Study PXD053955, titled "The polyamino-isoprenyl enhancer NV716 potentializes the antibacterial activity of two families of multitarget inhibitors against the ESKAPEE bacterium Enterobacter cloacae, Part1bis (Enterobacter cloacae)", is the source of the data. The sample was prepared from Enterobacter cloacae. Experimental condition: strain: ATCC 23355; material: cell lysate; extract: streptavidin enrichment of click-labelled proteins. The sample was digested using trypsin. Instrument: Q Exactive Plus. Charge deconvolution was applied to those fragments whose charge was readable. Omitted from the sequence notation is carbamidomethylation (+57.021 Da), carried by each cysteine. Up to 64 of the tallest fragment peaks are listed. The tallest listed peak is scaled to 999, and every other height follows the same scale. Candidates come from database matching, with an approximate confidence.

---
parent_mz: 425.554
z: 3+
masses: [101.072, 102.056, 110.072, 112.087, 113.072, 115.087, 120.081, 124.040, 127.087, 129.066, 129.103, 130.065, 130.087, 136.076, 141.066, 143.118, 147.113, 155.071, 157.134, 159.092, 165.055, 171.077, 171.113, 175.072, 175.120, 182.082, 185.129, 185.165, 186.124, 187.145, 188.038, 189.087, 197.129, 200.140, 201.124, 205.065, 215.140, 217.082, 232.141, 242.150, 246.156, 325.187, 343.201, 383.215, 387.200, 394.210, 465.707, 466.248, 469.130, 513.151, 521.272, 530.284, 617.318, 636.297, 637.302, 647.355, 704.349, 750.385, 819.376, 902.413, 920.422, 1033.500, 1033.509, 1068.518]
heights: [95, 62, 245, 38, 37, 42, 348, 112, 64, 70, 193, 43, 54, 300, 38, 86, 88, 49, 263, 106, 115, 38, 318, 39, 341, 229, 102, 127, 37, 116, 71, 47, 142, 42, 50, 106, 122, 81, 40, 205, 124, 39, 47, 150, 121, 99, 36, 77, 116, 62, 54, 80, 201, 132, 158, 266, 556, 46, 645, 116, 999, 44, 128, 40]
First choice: IGALTDSSFHAR [99%]
Calculated monoisotopic mass: 1273.6415 Da | Explained intensity: 63% | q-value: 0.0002
Fragment ions: 101.072 -> int. GA-CO, 110.072 -> imm H, 112.087 -> imm R-NH3, 120.081 -> imm F, 129.066 -> int. GA, 143.118 -> a2, 157.134 -> int. AL-CO, 171.113 -> b2, 175.072 -> int. SS, 175.120 -> y1, 185.129 -> int. AL, 187.145 -> int. LT-CO, 189.087 -> int. TD-CO, 197.129 -> int. LT-H2O, 215.140 -> int. LT, 217.082 -> int. TD, 242.150 -> b3, 246.156 -> y2, 343.201 -> int. GALT, 383.215 -> y3, 530.284 -> y4, 617.318 -> y5, 704.349 -> y6, 819.376 -> y7, 902.413 -> y8-H2O, 920.422 -> y8, 1033.509 -> y9